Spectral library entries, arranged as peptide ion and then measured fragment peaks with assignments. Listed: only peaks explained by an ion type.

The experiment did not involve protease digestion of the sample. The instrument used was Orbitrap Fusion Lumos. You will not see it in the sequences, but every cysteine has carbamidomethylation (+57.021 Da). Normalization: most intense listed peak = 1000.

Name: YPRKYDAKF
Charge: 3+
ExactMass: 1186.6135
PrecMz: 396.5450
120.081 <307> "immonium F"
136.075 <1000> "immonium Y"
166.086 <116> "y_1"
200.139 <85> "int AK"
254.160 <42> "int PR"
277.154 <19> "y_2-NH3"
294.180 <62> "y_2"
365.216 <51> "y_3"
382.255 <51> "int PRK"
480.243 <17> "y_4"
503.776 <24> "y_8-H2O^2"
511.775 <16> "b_8^2"
517.323 <50> "a_4"
528.291 <20> "b_4-NH3"
545.318 <73> "b_4"
563.290 <24> "int RKYD"
660.344 <611> "int PRKYD"
690.368 <16> "b_5-H2O"
731.381 <415> "int PRKYDA"
806.380 <99> "b_6-NH3"
823.407 <196> "b_6"
866.448 <18> "a_7"
894.441 <63> "b_7"
1007.531 <130> "y_8-NH3"
1024.553 <409> "y_8"
1187.615 <43> "prec"
END
Certainty: 99%